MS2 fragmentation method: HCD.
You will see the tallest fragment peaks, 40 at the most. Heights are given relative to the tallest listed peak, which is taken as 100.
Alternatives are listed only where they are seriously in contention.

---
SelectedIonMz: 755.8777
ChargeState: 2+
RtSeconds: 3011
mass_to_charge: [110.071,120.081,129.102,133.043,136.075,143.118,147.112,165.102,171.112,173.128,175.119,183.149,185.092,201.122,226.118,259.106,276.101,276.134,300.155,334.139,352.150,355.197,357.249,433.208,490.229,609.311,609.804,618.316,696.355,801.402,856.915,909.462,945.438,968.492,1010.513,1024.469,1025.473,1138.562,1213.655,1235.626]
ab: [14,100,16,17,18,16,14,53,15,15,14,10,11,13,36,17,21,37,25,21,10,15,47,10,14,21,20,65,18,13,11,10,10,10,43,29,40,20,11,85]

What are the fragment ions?
mz,ion
147.112,y1+
696.355,y6+
909.462,y8+
1010.513,y9+
1138.562,y10+
1235.626,y11+
618.316,y11++
276.134,b2+
129.102,y1-H2O+
201.122,y2-NH3+
609.311,y11-H2O++
609.804,y11-NH3++
259.106,b2-NH3+
226.118,int(QP)
120.081,F immonium
136.075,Y immonium

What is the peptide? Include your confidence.
FQPQTNVYDSLAK
Conf.: 0.99

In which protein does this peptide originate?
Protein transport protein Sec24D (SEC24D, O94855), residues 611 to 623.